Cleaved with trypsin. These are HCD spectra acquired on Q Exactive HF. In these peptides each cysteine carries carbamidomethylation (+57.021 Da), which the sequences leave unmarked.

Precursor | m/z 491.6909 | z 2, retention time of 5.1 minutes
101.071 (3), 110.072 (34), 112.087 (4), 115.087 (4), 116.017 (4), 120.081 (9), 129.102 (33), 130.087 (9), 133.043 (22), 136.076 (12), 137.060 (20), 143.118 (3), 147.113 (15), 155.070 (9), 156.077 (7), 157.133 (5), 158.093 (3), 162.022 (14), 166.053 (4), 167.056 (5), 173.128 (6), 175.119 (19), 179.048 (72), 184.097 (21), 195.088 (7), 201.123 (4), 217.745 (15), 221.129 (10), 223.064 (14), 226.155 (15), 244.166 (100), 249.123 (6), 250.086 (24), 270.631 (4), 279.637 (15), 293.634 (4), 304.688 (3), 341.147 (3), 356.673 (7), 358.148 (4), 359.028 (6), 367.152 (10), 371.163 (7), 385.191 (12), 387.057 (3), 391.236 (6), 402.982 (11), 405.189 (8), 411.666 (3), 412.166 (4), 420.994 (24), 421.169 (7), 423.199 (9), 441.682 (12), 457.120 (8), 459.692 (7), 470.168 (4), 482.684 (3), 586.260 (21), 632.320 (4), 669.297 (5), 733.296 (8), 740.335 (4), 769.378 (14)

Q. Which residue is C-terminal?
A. Cysteine, i.e. C.

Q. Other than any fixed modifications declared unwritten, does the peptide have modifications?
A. Yes, the peptide is modified: succinylation on K3 and oxidation on M5.

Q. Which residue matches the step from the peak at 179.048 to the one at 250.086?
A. The peaks are 71.038 apart, matching alanine (A) with residue mass 71.037.

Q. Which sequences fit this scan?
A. HGK(succ)YM(ox)AC [high]

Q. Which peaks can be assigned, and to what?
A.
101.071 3 ?
110.072 34 H immonium
112.087 4 ?
115.087 4 ?
116.017 4 ?
120.081 9 ?
129.102 33 ?
130.087 9 ?
133.043 22 C(cam) immonium
136.076 12 Y immonium
137.060 20 ?
143.118 3 ?
147.113 15 ?
155.070 9 ?
156.077 7 ?
157.133 5 ?
158.093 3 ?
162.022 14 ?
166.053 4 ?
167.056 5 ?
173.128 6 ?
175.119 19 ?
179.048 72 y1
184.097 21 ?
195.088 7 b2
201.123 4 ?
217.745 15 ?
221.129 10 ?
223.064 14 ?
226.155 15 ?
244.166 100 ?
249.123 6 ?
250.086 24 y2
270.631 4 ?
279.637 15 ?
293.634 4 b4(2+)
304.688 3 ?
341.147 3 ?
356.673 7 ?
358.148 4 b5-H2O(2+)
359.028 6 ?
367.152 10 b5(2+)
371.163 7 ?
385.191 12 ?
387.057 3 ?
391.236 6 ?
402.982 11 ?
405.189 8 b3-H2O
411.666 3 ?
412.166 4 ?
420.994 24 ?
421.169 7 ?
423.199 9 b3
441.682 12 ?
457.120 8 ?
459.692 7 precursor-CH4SO(2+)
470.168 4 ?
482.684 3 precursor-H2O(2+)
586.260 21 b4
632.320 4 ?
669.297 5 b5-CH4SO
733.296 8 b5
740.335 4 b6-CH4SO
769.378 14 ?

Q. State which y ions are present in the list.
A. y1 and y2.

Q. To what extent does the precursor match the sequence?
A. Theoretical m/z = 491.6915, thus error = -1.2 ppm.